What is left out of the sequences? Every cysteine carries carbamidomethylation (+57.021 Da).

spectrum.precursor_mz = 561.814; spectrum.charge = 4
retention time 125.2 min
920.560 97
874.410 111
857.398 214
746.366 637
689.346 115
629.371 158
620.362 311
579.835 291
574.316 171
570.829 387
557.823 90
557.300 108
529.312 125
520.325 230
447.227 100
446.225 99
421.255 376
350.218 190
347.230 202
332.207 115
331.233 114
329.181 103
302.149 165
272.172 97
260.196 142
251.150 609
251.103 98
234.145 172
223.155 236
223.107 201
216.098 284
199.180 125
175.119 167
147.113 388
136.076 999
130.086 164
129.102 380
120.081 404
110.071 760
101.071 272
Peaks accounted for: y1 = 147.113, y2 = 260.196, y3 = 331.233, y5 = 574.316, y6 = 689.346, y7 = 746.366, b2 = 251.150, b3 = 350.218, b4 = 421.255, b5 = 520.325, b9 = 920.560, b10++ = 529.312, b11++ = 579.835, b12++ = 629.371, y1-H2O = 129.102, y1-NH3 = 130.086, y8-NH3 = 857.398, b3-H2O = 332.207, b11-H2O++ = 570.829, b12-H2O++ = 620.362, a2 = 223.155, immonium Q = 101.071, immonium H = 110.071
Assignment: HLVAVSTVIHTVIQGDQDAIK (prob. 99%)
PTMs: none
Elemental formula: C99H166N28O31
Monoisotopic mass: 2243.2274 Da
Matched intensity: 65%
Backbone bonds with an ion: 14 of 20
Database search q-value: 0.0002
Residues whose order the peaks leave open: H1-L2, S6-I9, I13-Q14, Q17-D18

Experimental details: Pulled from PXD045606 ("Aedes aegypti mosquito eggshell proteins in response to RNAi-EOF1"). Sample source (organism): Aedes aegypti aegypti. Recorded for this sample: material: eggshell from mature ovarian follicles; extract: 6 M guanidine hydrochloride extraction, gel band; time: 4 days after blood meal. Proteolysis was carried out with trypsin. Spectra were acquired on Q Exactive Plus.